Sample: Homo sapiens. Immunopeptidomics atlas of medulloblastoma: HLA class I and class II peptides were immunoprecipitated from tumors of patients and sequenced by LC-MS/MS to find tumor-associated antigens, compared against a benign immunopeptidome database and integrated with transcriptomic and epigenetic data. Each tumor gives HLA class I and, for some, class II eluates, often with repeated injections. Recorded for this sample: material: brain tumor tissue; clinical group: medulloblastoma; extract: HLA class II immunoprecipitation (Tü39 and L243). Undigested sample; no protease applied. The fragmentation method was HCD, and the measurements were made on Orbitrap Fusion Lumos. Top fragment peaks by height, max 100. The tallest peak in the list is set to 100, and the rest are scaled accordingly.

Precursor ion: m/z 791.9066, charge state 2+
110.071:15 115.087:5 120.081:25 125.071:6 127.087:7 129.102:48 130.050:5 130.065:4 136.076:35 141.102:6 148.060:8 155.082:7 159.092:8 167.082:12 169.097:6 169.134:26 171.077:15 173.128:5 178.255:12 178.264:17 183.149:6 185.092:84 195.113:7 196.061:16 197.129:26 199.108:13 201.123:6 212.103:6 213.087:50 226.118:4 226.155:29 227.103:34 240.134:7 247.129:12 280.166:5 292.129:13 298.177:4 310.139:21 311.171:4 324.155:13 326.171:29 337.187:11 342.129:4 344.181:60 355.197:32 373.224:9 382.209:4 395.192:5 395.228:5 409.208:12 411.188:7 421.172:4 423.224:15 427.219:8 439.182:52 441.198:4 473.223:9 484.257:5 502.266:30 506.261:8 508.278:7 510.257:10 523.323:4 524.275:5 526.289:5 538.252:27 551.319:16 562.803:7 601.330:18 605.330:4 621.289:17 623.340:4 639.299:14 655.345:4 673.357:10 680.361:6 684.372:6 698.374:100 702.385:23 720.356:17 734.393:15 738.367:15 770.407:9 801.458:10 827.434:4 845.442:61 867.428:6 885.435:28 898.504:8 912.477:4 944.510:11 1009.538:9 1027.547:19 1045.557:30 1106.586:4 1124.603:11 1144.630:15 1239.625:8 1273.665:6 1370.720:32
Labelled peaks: y1 = 148.060, y2 = 247.129, y3 = 344.181, y4 = 473.223, y6 = 698.374, y7 = 845.442, y7²⁺ = 423.224, y8 = 944.510, y9 = 1045.557, y10 = 1144.630, y11 = 1273.665, y12 = 1370.720, y13²⁺ = 734.393, b2 = 213.087, b3 = 310.139, b4 = 439.182, b5 = 538.252, b6 = 639.299, b7 = 738.367, b8 = 885.435, b11 = 1239.625, y1-H2O = 130.050, y3-H2O = 326.171, y6-H2O = 680.361, y7-H2O = 827.434, y9-H2O = 1027.547, b3-H2O = 292.129, b4-H2O = 421.172, b6-H2O = 621.289, b7-H2O = 720.356, b8-H2O = 867.428, a2 = 185.092, a4 = 411.188, a5 = 510.257, int(PV-CO) = 169.134, int(VT-CO) = 173.128, int(PP) = 195.113, int(PV) = 197.129, int(PE-CO) = 199.108, int(VT) = 201.123, int(PK) = 226.155, int(PE) = 227.103, int(PPE) = 324.155, int(PKE-H2O) = 337.187, int(PKE) = 355.197, int(FPK) = 373.224, int(PEVT) = 427.219, int(FPKE) = 502.266, int(PPEVT) = 524.275, int(PEVTV) = 526.289, int(PKEPV) = 551.319, int(PPEVTV) = 623.340, int(PEVTVF) = 673.357, Imm-F = 120.081
Call: DPPEVTVFPKEPVE (confidence 99%)
Elemental formula: C73H111N15O24 | Calculated mass: 1581.7926 Da | Bonds covered: 12 of 13 | Protein's organism: Homo sapiens | Neutral mass: 1581.799 Da